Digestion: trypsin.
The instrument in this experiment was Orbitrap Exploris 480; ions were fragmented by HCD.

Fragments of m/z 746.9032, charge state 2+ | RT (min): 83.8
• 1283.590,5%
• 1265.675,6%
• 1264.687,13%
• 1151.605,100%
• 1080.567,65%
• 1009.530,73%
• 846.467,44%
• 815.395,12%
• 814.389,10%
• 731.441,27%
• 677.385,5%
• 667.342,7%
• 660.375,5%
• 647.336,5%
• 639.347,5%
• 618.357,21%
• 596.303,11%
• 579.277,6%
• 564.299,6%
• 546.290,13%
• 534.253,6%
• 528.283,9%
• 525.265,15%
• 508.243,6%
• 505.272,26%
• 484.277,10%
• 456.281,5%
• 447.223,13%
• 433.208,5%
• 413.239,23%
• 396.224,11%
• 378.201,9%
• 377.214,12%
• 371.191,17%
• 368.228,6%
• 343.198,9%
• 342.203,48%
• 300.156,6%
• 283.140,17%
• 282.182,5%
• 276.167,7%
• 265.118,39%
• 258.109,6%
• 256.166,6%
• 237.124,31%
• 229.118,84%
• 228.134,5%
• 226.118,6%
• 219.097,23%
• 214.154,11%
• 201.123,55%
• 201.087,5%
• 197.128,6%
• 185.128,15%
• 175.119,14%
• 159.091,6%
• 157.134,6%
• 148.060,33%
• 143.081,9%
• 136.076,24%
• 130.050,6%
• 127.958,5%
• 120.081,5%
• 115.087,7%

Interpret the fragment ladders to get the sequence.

Charge 2+ and m/z 746.9032 put the neutral mass of the precursor at 1491.792 Da.

y series, read from the C-terminus, beginning at water plus a proton (19.018):
y1 175.119: +156.101 = R
y2 276.167: +101.048 = T
y3 377.214: +101.047 = T
y4 505.272: +128.058 = Q
y5 618.357: +113.085 = L/I
y6 731.441: +113.084 = L/I
y7 846.467: +115.026 = D
y8 1009.530: +163.063 = Y
y9 1080.567: +71.037 = A
y10 1151.605: +71.038 = A
y11 1264.687: +113.082 = L/I
What remains between the final y ion and the whole peptide (MH+)? 228.11 = a gap that fits D + L/I, or E + V, or M + P (order open)

The b-ion series, read from the N-terminus, with a start of 1.007 (one proton):
b2 229.118: +228.111 = a gap that fits D + L/I, or E + V, or M + P (order open)
b3 342.203: +113.085 = L/I
b4 413.239: +71.036 = A
b5 484.277: +71.038 = A
b6 647.336: +163.059 = Y

Reading, N- to C-terminus: [228.111 Da]LAAYDLLQTTR (unresolved stretches are given as masses). Any L could be I.

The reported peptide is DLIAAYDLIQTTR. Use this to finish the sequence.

228.111 = DL (calculated 228.111)
The peptide's calculated mass is 1491.793 Da.

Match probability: 99%
Ion assignments: 115.087 -> int. AA-CO, 136.076 -> imm Y, 143.081 -> int. AA, 157.134 -> int. IA-CO, 175.119 -> y1+, 185.128 -> int. IA, 201.123 -> a2+, 229.118 -> b2+, 256.166 -> int. IAA, 276.167 -> y2+, 342.203 -> b3+, 343.198 -> int. IQT, 377.214 -> y3+, 413.239 -> b4+, 456.281 -> a5+, 484.277 -> b5+, 505.272 -> y4+, 618.357 -> y5+, 647.336 -> b6+, 731.441 -> y6+, 846.467 -> y7+, 1009.530 -> y8+, 1080.567 -> y9+, 1151.605 -> y10+, 1264.687 -> y11+
Likely interfering peptide: TYISVLPANLEAAE, charge 2, m/z 745.89; its peaks: 148.060 -> y1+, 219.097 -> y2+, 265.118 -> b2+, 378.201 -> b3+, 564.299 -> b5+, 677.385 -> b6+, 814.389 -> y8+